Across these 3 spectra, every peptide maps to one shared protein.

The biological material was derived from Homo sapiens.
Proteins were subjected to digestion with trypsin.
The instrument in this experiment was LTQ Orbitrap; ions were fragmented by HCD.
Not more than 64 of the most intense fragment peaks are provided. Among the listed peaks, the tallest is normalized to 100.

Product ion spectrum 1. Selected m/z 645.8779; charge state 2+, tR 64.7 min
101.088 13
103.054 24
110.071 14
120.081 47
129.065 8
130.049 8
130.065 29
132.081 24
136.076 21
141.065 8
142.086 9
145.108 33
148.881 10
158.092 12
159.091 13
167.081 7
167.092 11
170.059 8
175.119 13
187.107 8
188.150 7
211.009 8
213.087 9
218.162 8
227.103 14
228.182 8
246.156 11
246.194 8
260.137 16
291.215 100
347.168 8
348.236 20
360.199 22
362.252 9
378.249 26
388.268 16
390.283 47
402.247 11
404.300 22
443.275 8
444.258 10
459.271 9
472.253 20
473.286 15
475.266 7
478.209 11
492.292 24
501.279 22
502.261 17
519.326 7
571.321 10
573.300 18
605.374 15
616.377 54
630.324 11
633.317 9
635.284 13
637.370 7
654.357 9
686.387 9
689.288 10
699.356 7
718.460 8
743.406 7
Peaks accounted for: 291.22 is y1 | 378.25 is y2 | 492.29 is y3 | 605.37 is y4 | 718.46 is y5 | 260.14 is b1 | 502.26 is b3 | 573.30 is b4 | 686.39 is b5 | 475.27 is y3-NH3 | 637.37 is precursor-NH3²⁺ | 145.11 is whole tag
Candidate sequences:
- [iTRAQ4plex]-DLEALLNSK[iTRAQ4plex] - 99%

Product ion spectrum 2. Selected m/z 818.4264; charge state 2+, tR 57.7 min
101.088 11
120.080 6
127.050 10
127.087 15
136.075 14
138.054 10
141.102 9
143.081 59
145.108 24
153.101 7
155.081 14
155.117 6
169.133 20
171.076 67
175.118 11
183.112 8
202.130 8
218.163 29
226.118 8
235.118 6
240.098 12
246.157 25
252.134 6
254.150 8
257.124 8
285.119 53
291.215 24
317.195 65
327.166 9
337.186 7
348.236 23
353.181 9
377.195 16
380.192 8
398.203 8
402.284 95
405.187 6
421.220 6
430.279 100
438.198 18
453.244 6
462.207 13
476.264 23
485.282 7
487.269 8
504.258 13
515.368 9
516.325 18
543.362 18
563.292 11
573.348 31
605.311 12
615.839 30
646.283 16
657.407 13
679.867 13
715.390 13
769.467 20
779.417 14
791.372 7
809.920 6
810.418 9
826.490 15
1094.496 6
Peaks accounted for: 175.12 is y1 | 377.20 is y3 | 476.26 is y4 | 605.31 is y5 | 791.37 is y7 | 246.16 is b1 | 317.20 is b2 | 430.28 is b3 | 543.36 is b4 | 657.41 is b5 | 438.20 is y8-NH3²⁺ | 218.16 is a1 | 402.28 is a3 | 515.37 is a4 | 809.92 is precursor-NH3²⁺ | 145.11 is whole tag | 810.42 is precursor-NH3²⁺ M+1
Candidate sequences:
- [iTRAQ4plex]-TALINSTGEEVAMR - 99%

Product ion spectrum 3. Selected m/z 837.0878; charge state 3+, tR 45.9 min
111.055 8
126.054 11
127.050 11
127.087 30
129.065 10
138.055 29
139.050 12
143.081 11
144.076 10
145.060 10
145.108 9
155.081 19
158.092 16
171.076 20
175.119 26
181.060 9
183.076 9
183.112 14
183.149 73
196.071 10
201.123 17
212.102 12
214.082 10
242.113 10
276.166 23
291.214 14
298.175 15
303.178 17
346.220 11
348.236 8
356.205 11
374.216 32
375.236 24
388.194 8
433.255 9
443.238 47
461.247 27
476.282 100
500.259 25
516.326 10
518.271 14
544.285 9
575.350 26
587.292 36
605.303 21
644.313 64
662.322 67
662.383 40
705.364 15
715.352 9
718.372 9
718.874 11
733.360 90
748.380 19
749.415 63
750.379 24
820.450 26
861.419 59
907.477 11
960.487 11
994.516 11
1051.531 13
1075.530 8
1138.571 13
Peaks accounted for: 175.12 is y1 | 276.17 is y2 | 375.24 is y3 | 476.28 is y4 | 575.35 is y5 | 662.38 is y6 | 749.42 is y7 | 820.45 is y8 | 907.48 is y9 | 994.52 is y10 | 1051.53 is y11 | 1138.57 is y12 | 718.37 is y15²⁺ | 303.18 is b2 | 374.22 is b3 | 461.25 is b4 | 518.27 is b5 | 605.30 is b6 | 662.32 is b7 | 733.36 is b8 | 861.42 is b9 | 960.49 is b10 | 158.09 is y1-NH3 | 356.21 is b3-H2O | 443.24 is b4-H2O | 500.26 is b5-H2O | 587.29 is b6-H2O | 644.31 is b7-H2O | 715.35 is b8-H2O | 346.22 is a3 | 433.26 is a4 | 705.36 is a8 | 127.05 is internal SG-H2O | 127.09 is internal GP-CO | 129.07 is internal GA | 145.06 is internal SG | 155.08 is internal GP | 183.11 is internal IS-H2O | 201.12 is internal IS | 212.10 is internal GGP | 298.18 is internal PIS | 145.11 is whole tag | 718.87 is y15²⁺ M+1
Candidate sequences:
- [iTRAQ4plex]-ASASGSGAQVGGPISSGSSASSVTVTR - 99%

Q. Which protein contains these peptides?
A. Prelamin-A/C (LMNA, P02545).

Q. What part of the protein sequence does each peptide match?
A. DLEALLNSK (136-144), TALINSTGEEVAMR (528-541), ASASGSGAQVGGPISSGSSASSVTVTR (598-624).

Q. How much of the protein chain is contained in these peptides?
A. 8% (50 of 664 residues).